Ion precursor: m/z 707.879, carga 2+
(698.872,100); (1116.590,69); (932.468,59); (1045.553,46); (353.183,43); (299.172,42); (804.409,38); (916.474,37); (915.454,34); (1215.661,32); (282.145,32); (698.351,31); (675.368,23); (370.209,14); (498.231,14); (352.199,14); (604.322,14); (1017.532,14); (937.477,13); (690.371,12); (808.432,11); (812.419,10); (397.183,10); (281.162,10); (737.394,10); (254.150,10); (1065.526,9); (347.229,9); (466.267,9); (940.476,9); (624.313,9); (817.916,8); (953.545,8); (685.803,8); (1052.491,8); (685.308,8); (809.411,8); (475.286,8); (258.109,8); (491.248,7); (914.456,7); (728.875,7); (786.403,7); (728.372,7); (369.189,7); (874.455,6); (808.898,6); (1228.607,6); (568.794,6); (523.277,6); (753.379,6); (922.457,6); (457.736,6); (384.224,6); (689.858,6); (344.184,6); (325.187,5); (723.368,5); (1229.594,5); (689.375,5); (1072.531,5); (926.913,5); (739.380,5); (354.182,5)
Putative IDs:
- QAVALQEAEQTVK 99%
Modifications: none
Theoretical neutral mass: 1413.7464 Da
Explained intensity: 60%
Bonds covered: 8 of 12
Protein match: Methyl-accepting chemotaxis protein (MCP) signaling domain (MXAN_3453, Q1D6S3)
Ion assignments: internal QE at 258.109 | b3-H2O+ at 281.162 | b3-NH3+ at 282.145 | b3+ at 299.172 | y3+ at 347.229 | b4-H2O+ at 352.199 | b4-NH3+ at 353.183 | b4+ at 370.209 | y8-H2O++ at 457.736 | b5-NH3+ at 466.267 | y4+ at 475.286 | y9++ at 523.277 | y6+ at 675.368 | precursor-H2O++ at 698.872 | b7-NH3+ at 723.368 | y7-H2O+ at 786.403 | y7+ at 804.409 | y8-H2O+ at 914.456 | b9-H2O+ at 922.457 | y8+ at 932.468 | b9+ at 940.476 | y9+ at 1045.553 | y10+ at 1116.590 | y11+ at 1215.661

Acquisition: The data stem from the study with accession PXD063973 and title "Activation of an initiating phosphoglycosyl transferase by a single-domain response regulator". The material is from Myxococcus xanthus DK 1622. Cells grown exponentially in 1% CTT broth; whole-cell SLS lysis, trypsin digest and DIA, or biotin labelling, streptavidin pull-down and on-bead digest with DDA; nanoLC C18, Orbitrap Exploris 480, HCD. The sample: strain: DK1622 background; material: cells. Digestion enzyme: trypsin. Instrument and fragmentation method: Orbitrap Exploris 480, HCD.